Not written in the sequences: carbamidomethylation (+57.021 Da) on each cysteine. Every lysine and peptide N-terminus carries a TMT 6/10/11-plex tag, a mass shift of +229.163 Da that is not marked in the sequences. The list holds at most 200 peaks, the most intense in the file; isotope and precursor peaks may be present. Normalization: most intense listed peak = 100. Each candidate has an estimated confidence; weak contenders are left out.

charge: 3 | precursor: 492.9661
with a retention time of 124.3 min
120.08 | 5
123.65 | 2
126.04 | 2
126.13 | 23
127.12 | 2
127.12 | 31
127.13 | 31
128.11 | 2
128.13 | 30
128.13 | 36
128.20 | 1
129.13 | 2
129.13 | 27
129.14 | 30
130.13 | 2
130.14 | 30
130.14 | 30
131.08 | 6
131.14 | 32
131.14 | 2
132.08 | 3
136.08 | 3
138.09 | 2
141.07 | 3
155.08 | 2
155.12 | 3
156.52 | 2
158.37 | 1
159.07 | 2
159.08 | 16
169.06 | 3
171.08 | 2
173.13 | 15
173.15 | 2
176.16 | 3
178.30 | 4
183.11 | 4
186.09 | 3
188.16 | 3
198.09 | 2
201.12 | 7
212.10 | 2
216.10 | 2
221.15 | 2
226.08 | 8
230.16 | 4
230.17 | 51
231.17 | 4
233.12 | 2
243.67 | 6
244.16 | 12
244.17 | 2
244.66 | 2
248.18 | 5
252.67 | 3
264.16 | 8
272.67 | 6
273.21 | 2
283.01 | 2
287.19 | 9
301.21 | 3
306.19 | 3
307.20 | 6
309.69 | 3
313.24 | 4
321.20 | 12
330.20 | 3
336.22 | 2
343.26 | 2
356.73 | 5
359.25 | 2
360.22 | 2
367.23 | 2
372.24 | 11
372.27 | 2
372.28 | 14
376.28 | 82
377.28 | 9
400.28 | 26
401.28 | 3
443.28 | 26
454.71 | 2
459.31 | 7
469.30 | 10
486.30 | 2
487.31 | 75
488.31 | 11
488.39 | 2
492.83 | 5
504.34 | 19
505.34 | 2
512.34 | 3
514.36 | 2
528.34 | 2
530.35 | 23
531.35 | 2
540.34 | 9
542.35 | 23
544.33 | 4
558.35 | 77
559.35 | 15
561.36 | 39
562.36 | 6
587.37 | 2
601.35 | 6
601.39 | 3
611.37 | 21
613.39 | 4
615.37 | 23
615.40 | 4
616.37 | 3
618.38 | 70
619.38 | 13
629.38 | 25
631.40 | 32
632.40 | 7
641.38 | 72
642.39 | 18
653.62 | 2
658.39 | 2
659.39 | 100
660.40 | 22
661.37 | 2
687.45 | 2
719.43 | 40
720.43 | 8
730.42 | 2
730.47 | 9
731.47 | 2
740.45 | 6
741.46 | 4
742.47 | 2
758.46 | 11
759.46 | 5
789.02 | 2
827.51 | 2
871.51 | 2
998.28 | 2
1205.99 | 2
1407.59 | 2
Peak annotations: 376.28 is y1, 504.34 is y2, 252.67 is y2++, 561.36 is y3, 618.38 is y4, 309.69 is y4++, 719.43 is y5, 360.22 is y5++, 287.19 is b1, 400.28 is b2, 487.31 is b3, 558.35 is b4, 659.39 is b5, 758.46 is b6, 359.25 is y1-NH3, 244.16 is y2-NH3++, 544.33 is y3-NH3, 272.67 is y3-NH3++, 601.35 is y4-NH3, 469.30 is b3-H2O, 540.34 is b4-H2O, 641.38 is b5-H2O, 740.45 is b6-H2O, 372.28 is a2, 459.31 is a3, 530.35 is a4, 631.40 is a5, 730.47 is a6, 131.08 is int SA-CO, 141.07 is int SA-H2O, 159.08 is int SA, 173.13 is int LS-CO, 183.11 is int LS-H2O, 186.09 is int GQ, 198.09 is int TGG-H2O, 201.12 is int LS, 216.10 is int TGG, 230.17 is intact tag, 126.13 is reporter ion, 127.12 is reporter ion, 127.12 is reporter ion, 127.13 is reporter ion, 128.13 is reporter ion, 128.13 is reporter ion, 129.13 is reporter ion, 129.13 is reporter ion, 129.14 is reporter ion, 130.13 is reporter ion, 130.14 is reporter ion, 130.14 is reporter ion, 131.14 is reporter ion, 131.14 is reporter ion, 231.17 is intact tag isotope, 244.66 is y2-NH3++ isotope, 377.28 is y1 isotope, 401.28 is b2 isotope, 488.31 is b3 isotope, 505.34 is y2 isotope, 531.35 is a4 isotope, 559.35 is b4 isotope, 562.36 is y3 isotope, 619.38 is y4 isotope, 632.40 is a5 isotope, 642.39 is b5-H2O isotope, 660.40 is b5 isotope, 720.43 is y5 isotope, 731.47 is a6 isotope, 741.46 is b6-H2O isotope, 759.46 is b6 isotope
Top hit: GLSATVTGGQK
Match probability: 99%
Modifications: only the fixed ones
Precursor mass error: +3.5 ppm
Matched intensity: 81%
Bond coverage: 10 of 10
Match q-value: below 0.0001
Protein match: Myelin proteolipid protein (Plp1, P60202)
Species: Mus musculus
Precursor neutral mass: 1475.876 Da
Residues the ladder does not order: none

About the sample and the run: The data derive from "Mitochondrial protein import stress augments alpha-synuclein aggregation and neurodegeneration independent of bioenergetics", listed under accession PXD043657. The sample analysed here came from Mus musculus. Experimental condition: material: spinal cord, Triton X-100 insoluble fraction; extract: 0.5% Triton X-100 insoluble fraction. The peptides result from digestion with trypsin. The spectra were recorded on Orbitrap Fusion Lumos.